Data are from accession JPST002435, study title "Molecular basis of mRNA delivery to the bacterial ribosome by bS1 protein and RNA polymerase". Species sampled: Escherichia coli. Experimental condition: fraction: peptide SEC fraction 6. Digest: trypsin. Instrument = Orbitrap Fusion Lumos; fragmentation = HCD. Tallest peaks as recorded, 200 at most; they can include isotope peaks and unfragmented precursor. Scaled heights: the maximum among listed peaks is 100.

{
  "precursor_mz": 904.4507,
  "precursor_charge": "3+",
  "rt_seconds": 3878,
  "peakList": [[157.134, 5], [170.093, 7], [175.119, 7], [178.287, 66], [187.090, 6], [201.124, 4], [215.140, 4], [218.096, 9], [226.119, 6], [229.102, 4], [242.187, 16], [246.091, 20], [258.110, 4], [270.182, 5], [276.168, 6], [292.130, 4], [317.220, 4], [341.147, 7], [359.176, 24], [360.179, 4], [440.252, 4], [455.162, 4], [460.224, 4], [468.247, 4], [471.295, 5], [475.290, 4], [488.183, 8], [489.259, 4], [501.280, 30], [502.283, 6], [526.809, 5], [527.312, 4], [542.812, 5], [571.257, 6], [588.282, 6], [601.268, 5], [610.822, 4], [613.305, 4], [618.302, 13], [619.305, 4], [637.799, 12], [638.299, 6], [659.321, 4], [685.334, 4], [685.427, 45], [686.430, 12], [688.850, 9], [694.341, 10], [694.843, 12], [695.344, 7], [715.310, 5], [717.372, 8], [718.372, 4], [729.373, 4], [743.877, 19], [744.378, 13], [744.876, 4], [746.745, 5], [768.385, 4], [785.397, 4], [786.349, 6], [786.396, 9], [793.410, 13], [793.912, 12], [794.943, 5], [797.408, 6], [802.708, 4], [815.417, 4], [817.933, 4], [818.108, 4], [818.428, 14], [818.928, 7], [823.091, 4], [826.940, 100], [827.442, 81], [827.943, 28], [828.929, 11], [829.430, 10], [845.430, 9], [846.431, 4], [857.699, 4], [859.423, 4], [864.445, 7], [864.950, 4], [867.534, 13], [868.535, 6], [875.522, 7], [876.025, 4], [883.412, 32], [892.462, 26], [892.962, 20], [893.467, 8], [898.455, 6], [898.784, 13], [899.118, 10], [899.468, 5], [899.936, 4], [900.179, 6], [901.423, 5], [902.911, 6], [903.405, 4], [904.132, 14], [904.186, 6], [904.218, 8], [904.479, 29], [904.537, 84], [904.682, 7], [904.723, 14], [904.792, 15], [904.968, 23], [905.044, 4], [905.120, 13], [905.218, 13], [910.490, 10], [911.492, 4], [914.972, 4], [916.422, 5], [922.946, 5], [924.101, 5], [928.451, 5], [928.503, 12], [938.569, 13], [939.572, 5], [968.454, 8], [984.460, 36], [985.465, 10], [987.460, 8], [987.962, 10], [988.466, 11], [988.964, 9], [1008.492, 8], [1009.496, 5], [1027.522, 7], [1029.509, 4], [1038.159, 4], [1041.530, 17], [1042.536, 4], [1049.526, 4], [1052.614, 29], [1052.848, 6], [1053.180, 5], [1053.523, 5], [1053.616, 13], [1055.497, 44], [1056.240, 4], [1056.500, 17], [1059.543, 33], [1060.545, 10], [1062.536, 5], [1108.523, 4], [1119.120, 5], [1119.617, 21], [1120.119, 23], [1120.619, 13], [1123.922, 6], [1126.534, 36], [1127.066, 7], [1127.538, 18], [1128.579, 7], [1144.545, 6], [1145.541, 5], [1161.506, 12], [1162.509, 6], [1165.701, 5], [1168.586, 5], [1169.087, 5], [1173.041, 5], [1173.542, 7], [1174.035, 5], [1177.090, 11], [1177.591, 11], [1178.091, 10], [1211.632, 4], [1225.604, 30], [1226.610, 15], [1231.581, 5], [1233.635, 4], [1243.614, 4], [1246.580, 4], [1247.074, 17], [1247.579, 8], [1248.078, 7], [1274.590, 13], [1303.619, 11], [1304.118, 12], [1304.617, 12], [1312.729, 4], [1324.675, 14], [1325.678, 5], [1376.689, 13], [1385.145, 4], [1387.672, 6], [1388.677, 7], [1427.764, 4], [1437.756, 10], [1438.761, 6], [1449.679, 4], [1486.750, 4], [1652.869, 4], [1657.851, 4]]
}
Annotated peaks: none
ID: no confident match
Precursor neutral mass: 2710.330 Da